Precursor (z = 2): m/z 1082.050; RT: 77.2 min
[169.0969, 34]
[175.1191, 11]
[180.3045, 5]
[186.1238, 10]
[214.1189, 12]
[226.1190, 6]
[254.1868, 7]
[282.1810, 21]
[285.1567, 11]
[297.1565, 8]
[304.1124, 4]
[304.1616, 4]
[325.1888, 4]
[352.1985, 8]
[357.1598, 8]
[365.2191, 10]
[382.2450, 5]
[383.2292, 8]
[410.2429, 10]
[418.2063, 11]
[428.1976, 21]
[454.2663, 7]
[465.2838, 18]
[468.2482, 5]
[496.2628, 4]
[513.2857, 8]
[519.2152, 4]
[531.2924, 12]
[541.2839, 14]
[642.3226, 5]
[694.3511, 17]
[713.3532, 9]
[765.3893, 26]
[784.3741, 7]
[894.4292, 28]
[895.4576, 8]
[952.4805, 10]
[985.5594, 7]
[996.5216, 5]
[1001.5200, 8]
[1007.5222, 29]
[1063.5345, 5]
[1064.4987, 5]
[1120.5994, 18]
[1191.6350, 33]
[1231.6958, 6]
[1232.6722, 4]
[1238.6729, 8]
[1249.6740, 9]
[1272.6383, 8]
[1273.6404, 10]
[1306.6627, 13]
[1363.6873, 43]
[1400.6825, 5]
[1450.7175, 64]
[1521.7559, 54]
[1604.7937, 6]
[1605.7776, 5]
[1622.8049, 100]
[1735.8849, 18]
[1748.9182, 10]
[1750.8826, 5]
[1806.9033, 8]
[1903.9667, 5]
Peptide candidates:
1. AGMPAITASGDALLEAYINER - 0.90
Intensity explained: 73% | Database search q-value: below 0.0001
Explained peaks: internal-PA (169.0969), y1 (175.1191), internal-PAI (282.1810), y2 (304.1616), b4 (357.1598), internal-PAIT (383.2292), y3 (418.2063), b5 (428.1976), internal-PAITA (454.2663), a6 (513.2857), y4 (531.2924), b6 (541.2839), b7 (642.3226), y5 (694.3511), y6 (765.3893), y7 (894.4292), y17-NH3²⁺ (895.4576), y18²⁺ (952.4805), y8 (1007.5222), y9 (1120.5994), y10 (1191.6350), y11 (1306.6627), y12 (1363.6873), y13 (1450.7175), y14 (1521.7559), y15-H2O (1604.7937), y15-NH3 (1605.7776), y15 (1622.8049), y16 (1735.8849), y17 (1806.9033), y18 (1903.9667)

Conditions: Sample species: Maribacter sp. MAR_2009_72. Experimental condition: strain: MAR_2009_72 (DSM 29384); material: cells; medium: HaHa_100V with 0.3 g/L casamino acids; treatment: galactose; dose: 2 g/L; time: harvest at OD600 0.25. The protein sample was treated with trypsin for digestion. Spectra were recorded on Q Exactive HF using HCD fragmentation.